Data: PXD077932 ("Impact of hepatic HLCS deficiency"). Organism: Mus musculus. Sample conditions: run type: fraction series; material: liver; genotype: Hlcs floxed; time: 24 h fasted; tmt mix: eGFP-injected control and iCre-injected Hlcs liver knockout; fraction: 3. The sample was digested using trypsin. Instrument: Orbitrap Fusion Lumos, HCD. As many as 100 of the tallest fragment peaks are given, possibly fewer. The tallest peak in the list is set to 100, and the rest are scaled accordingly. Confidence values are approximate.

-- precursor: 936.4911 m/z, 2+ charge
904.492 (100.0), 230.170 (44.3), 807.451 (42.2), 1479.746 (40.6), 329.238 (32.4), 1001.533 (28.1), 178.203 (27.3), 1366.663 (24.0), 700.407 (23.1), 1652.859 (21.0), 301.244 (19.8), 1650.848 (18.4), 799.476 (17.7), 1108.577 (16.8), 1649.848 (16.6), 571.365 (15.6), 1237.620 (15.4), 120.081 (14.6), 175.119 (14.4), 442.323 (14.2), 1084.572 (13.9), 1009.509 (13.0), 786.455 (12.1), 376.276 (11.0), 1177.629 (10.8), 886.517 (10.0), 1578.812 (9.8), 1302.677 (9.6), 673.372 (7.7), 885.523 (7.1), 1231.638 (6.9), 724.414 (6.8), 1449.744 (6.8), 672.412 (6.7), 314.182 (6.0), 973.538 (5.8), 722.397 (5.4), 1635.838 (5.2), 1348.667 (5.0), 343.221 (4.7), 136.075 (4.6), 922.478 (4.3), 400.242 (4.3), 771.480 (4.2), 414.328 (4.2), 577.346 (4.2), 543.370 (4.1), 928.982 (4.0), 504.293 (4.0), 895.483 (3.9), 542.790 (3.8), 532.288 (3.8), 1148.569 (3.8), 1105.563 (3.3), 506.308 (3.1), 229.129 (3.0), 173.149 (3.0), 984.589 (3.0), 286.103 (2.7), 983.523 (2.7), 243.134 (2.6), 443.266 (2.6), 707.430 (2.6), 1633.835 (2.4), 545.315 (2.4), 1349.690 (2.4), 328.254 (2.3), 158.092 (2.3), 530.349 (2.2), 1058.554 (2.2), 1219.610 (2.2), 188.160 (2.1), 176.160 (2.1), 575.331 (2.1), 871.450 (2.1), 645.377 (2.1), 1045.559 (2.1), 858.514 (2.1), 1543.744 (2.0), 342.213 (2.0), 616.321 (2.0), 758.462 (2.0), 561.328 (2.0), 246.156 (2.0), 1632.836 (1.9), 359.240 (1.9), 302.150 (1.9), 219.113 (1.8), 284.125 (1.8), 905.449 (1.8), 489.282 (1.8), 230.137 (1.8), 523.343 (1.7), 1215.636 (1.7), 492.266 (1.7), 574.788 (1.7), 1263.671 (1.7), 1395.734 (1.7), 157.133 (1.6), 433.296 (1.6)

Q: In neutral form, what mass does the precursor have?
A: 1870.968 Da, calculated as (m/z − 1.00728) × 2.

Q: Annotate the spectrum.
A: 120.081 [F immonium], 158.092 [y1-NH3+], 175.119 [y1+], 229.129 [y2-NH3+], 230.170 [whole tag], 246.156 [y2+], 301.244 [a1+], 329.238 [b1+], 342.213 [y3-NH3+], 359.240 [y3+], 414.328 [a2+], 442.323 [b2+], 489.282 [y4-NH3+], 506.308 [y4+], 543.370 [a3+], 571.365 [b3+], 577.346 [y5+], 672.412 [a4+], 700.407 [b4+], 724.414 [y6+], 771.480 [a5+], 799.476 [b5+], 807.451 [y7-CH4SO+], 871.450 [y7+], 904.492 [prec-CH4SO++], 922.478 [y8-CH4SO+], 973.538 [a7+], 983.523 [b7-H2O+], 1001.533 [b7+], 1009.509 [y9-CH4SO+], 1084.572 [b8-CH4SO+], 1108.577 [y10-CH4SO+], 1148.569 [b8+], 1231.638 [b9-CH4SO+], 1237.620 [y11-CH4SO+], 1302.677 [b10-CH4SO+], 1348.667 [b10-H2O+], 1366.663 [y12-CH4SO+], 1449.744 [b11-CH4SO+], 1479.746 [y13-CH4SO+], 1543.744 [y13+]

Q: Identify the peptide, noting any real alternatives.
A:
  [TMT6plex]-VIEEVSDM[Oxidation]FAFIAR, 99%